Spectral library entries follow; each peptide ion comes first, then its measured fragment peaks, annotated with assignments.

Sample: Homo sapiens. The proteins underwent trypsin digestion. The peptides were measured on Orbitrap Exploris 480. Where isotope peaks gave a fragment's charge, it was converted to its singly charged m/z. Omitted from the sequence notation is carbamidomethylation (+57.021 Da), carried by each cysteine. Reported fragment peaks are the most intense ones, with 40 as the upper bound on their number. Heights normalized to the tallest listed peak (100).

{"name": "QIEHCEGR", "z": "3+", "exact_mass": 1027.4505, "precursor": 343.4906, "mzs": [110.071,112.087,116.071,117.066,129.066,129.102,133.043,147.113,158.093,175.119,196.144,197.129,215.139,221.103,221.637,224.140,231.627,232.141,245.624,249.098,261.110,267.109,276.167,312.491,326.825,327.178,329.640,337.487,353.182,361.183,376.649,385.156,387.199,394.160,404.225,504.186,506.220,521.214,523.214,658.274], "intensities": [94,15,7,7,34,46,14,7,16,41,17,100,7,28,7,10,35,52,10,41,7,15,22,7,10,7,46,41,17,32,7,61,14,12,16,9,13,93,7,10], "ann": ["imm. H","imm. R-NH3","","","","","imm. C(cam)","","y1-NH3","y1","","","","","","b2-H2O","","y2","b4-H2O^2+","int EH-H2O","y4^2+","int EH","","","","","y5^2+","precursor-H2O^3+","b3-H2O","y3","","y6-H2O^2+","","y6^2+","","y4-NH3","","y4","","y5"]}
Certainty: secure, 99%

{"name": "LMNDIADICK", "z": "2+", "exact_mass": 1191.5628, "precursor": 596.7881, "mzs": [169.134,197.128,201.124,202.082,217.137,228.105,229.119,230.077,245.132,246.091,274.122,289.133,300.156,307.143,315.166,326.135,343.161,359.175,361.117,414.199,415.182,420.228,429.180,457.175,460.185,474.202,529.225,535.254,540.246,542.264,588.280,606.291,642.311,719.375,834.402,931.423,948.445,1062.459,1079.487,1090.461], "intensities": [94,2,4,2,99,2,2,13,28,5,2,2,4,42,2,2,13,6,10,3,5,19,4,2,2,14,8,19,5,2,3,50,2,23,24,8,100,4,20,2], "ann": ["","","int DI-CO","int ND-CO","a2","","int DI","int ND","b2","int MN","int IC","y2-H2O","int DIA","y2","","","int NDI","b3","int MND","int NDIA","int DIAD","y3","","b4-NH3","int ADIC","b4","","y4","y9^2+","","precursor-NH3^2+","y5","","y6","y7","y8-NH3","y8","y9-NH3","y9",""]}
Certainty: secure, 99%

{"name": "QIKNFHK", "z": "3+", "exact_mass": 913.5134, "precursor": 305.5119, "mzs": [99.117,102.055,110.071,111.117,120.081,127.050,129.066,129.102,130.086,147.113,156.077,171.138,173.128,175.119,196.145,197.129,205.119,205.933,216.045,230.965,244.926,248.975,256.980,262.936,263.905,264.156,266.161,281.916,284.172,286.920,287.904,288.065,293.836,294.161,299.509,299.837,328.186,370.730,393.734,409.231], "intensities": [10,8,54,10,35,9,9,100,45,39,10,12,21,20,17,25,9,8,18,22,61,9,17,32,50,80,13,20,15,15,30,19,12,12,14,31,32,16,11,18], "ann": ["","","imm. H","","imm. F","","","y1-H2O","y1-NH3","y1","","","","","","","","","","","","","","","","","y2-H2O","","y2","","","","","","precursor-H2O^3+","precursor-NH3^3+","","","y6^2+",""]}
Certainty: probable, 95%

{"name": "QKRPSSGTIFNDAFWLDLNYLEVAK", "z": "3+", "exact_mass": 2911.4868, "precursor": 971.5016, "mzs": [218.150,317.218,334.156,343.162,377.147,446.260,559.344,619.310,657.828,666.338,692.852,693.348,701.859,722.409,761.395,766.383,766.883,775.391,836.451,842.446,846.435,859.923,868.430,916.465,924.974,925.474,927.543,949.536,955.534,965.832,982.486,1064.562,1102.603,1132.092,1177.648,1331.674,1363.727,1402.709,1510.792,1549.775], "intensities": [26,23,13,12,14,20,17,15,21,29,24,32,37,20,15,19,25,39,32,17,21,16,30,12,22,28,13,28,26,19,13,95,13,13,100,22,77,17,28,21], "ann": ["y2","y3","int FW","int DLN","int FND","y4","y5","","b12-NH3^2+","b12^2+","b13-H2O^2+","b13-NH3^2+","b13^2+","y6","","b14-H2O^2+","b14-NH3^2+","b14^2+","y7","b8","","b15-NH3^2+","b15^2+","b16-NH3^2+","b16^2+","b16^2+ iso1","a9","y8","b9","precursor-NH3^3+","b17^2+","y9","b10","","y10","b12","y11","b13","y12","b14"]}
Certainty: secure, 99%